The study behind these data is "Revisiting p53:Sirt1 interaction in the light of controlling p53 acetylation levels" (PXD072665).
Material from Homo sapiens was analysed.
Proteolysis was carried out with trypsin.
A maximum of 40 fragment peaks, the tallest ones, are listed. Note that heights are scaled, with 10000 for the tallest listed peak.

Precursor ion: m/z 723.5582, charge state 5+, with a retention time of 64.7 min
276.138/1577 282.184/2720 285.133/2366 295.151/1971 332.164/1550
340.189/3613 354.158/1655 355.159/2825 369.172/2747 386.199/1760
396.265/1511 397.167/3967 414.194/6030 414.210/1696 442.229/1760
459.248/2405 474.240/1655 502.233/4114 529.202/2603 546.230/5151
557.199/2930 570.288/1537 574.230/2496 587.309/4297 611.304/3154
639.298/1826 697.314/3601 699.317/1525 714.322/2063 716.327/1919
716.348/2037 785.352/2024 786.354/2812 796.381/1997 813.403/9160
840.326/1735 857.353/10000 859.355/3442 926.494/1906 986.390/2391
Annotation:
459.248	y3
587.309	y4
716.348	y5
813.403	y6
926.494	y7
414.194	b3
574.230	b4
857.353	b7
986.390	b8
295.151	y2-NH3
442.229	y3-NH3
570.288	y4-NH3
699.317	y5-NH3
796.381	y6-NH3
397.167	b3-NH3
557.199	b4-NH3
840.326	b7-NH3
386.199	a3
546.230	a4
276.138	internal-M[+15.9949]K
282.184	internal-PLA
332.164	internal-AIM[+15.9949]
340.189	internal-EPL
502.233	internal-M[+15.9949]KPE
697.314	internal-PRC[+57.0215]PAD
Shortlist:
  C[+57.0215]PRC[+57.0215]PADEPLAIM[+15.9949]KPEIVFFGENLPEQFHR: probable
Modified residues: carbamidomethylation on C1, carbamidomethylation on C4 and oxidation on M13
Formula: C161H245N43O46S3
Theoretical neutral mass: 3612.7316 Da
Mass error: +6.4 ppm
Backbone bonds with an ion: 9 of 29
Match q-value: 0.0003
Protein match: NAD-dependent protein deacetylase sirtuin-1 (SIRT1, Q96EB6)